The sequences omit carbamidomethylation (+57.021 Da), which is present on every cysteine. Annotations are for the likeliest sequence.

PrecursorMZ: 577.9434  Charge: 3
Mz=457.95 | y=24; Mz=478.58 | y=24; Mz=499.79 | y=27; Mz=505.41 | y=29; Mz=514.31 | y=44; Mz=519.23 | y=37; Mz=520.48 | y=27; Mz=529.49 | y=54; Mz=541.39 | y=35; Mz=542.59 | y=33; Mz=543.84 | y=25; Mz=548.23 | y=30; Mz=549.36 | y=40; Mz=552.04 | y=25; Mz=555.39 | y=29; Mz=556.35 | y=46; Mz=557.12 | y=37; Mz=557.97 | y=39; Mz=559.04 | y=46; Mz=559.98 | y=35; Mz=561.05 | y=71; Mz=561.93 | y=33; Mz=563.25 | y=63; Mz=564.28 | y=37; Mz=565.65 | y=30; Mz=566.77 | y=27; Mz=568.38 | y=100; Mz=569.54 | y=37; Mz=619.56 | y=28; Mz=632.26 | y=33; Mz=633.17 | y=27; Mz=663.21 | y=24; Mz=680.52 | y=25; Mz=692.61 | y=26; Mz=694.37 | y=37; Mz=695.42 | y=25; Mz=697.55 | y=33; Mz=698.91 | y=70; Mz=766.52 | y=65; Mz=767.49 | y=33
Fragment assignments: 766.52 is y6; 694.37 is y11^2+; 519.23 is b9^2+; 767.49 is y6 isotope
Interpretation: SKEDTIYEADLQ(deam)YR (tentative, 50%); or something unlisted (tentative, 50%)
Neutral mass: 1730.808 Da

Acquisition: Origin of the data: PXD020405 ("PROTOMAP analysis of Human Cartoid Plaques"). Sample source (organism): Homo sapiens. enzyme=trypsin. The experiment used CID for fragmentation. The fragment scans are low resolution (about ±0.5 m/z).